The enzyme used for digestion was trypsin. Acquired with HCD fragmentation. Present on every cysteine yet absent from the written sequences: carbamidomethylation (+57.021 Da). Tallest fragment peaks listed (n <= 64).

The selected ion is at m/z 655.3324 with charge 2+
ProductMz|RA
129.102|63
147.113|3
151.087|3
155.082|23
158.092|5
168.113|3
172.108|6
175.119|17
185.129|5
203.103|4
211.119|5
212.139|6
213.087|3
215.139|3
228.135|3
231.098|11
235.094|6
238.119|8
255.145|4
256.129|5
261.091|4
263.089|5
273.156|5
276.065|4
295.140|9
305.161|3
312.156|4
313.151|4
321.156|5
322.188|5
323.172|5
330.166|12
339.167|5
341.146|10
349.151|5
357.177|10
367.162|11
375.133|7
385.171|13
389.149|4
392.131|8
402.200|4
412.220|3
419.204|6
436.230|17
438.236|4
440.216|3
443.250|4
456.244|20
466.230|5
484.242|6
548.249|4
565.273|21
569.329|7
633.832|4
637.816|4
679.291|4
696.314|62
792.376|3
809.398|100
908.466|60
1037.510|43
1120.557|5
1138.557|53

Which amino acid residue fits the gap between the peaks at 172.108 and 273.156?
Gap 101.048: threonine (T), residue mass 101.048.

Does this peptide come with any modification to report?
Yes. Mods: carbamylation on the N-terminus.

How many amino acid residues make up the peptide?
Peptide length = 10 residues.

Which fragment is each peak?
m/z 175.12: y1 +R
m/z 322.19: y2 +F
m/z 436.23: y3 +N
m/z 565.27: y4 +E
m/z 696.31: y5 +M
m/z 809.40: y6 +L
m/z 908.47: y7 +V
m/z 1037.51: y8 +E
m/z 1138.56: y9 +T
m/z 172.11: b1 +(+43.01)-K
m/z 273.16: b2 +T
m/z 402.20: b3 +E
m/z 158.09: y1-17
m/z 305.16: y2-17
m/z 419.20: y3-17
m/z 548.25: y4-17
m/z 679.29: y5-17
m/z 792.38: y6-17
m/z 1120.56: y9-18
m/z 255.15: b2-18
m/z 256.13: b2-17
m/z 385.17: b3-17
m/z 484.24: b4-17
m/z 203.10: internal TE-28
m/z 213.09: internal TE-18
m/z 231.10: internal TE
m/z 261.09: internal ME
m/z 312.16: internal TEV-18
m/z 330.17: internal TEV
m/z 375.13: internal MEN
m/z 443.25: internal TEVL

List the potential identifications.
1. (+43.01)-KTEVLMENFR 0.99